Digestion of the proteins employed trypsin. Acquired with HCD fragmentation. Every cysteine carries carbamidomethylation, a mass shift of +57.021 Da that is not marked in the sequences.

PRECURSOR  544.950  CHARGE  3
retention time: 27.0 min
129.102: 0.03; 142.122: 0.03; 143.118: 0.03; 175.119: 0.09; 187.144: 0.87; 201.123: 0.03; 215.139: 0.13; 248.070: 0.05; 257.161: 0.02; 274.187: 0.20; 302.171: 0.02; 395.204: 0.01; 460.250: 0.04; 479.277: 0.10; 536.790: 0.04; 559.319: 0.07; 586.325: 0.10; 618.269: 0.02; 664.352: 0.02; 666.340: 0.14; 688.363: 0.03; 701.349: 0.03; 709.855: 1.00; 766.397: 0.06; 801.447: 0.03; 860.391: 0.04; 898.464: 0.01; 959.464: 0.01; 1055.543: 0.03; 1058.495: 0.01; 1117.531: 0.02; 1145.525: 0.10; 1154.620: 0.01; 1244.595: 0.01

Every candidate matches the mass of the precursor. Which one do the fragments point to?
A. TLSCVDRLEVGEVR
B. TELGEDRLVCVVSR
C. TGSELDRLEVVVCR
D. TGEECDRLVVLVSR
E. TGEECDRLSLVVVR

Answer: A

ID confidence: firm
Peak identities: 175.12: y1, 187.14: a2, 201.12: int. LS, 215.14: b2, 248.07: int. SC, 257.16: y2-NH3, 274.19: y2, 302.17: b3, 460.25: y4, 479.28: y8(2+), 536.79: y9(2+), 559.32: y5, 586.33: y10(2+), 666.34: y11(2+), 688.36: y6, 709.86: y12(2+), 766.40: y13(2+), 801.45: y7, 1055.54: y9-NH3, 1154.62: y10-NH3